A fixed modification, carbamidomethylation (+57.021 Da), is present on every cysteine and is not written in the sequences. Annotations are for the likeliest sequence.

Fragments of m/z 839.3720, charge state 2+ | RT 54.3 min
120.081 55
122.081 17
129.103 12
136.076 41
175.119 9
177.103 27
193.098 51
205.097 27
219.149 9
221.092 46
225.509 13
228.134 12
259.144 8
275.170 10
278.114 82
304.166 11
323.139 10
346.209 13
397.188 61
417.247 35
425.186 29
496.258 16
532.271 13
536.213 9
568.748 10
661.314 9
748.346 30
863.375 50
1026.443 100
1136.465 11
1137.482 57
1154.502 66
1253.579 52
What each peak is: 275.170 y2; 346.209 y3; 417.247 y4; 532.271 y5; 661.314 y6; 748.346 y7; 863.375 y8; 1026.443 y9; 1154.502 y10; 1253.579 y11; 221.092 b2; 278.114 b3; 425.186 b4; 129.103 y1-H2O; 1136.465 y10-H2O; 1137.482 y10-NH3; 568.748 y10-H2O++; 193.098 a2; 397.188 a4; 177.103 internal GF-CO; 205.097 internal GF; 228.134 internal VQ; 304.166 internal GFV; 120.081 imm. F; 136.076 imm. Y
ID: GYGFVQYDSEDAAQK
Estimated probability: 0.99
Not ruled out: none in contention
Elemental formula: C74H104N18O27
Theoretical neutral mass: 1676.7318 Da
Backbone bonds with an ion: 12 of 14
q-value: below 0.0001
From protein: Polyadenylate-binding protein (LOC101258105, A0A3Q7FCR4)

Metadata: The sample is from Solanum lycopersicum. Sample conditions: strain: Micro-Tom; material: stamens from 10 mm floral buds. The protease here was trypsin. Tandem mass spectra were obtained on Q Exactive.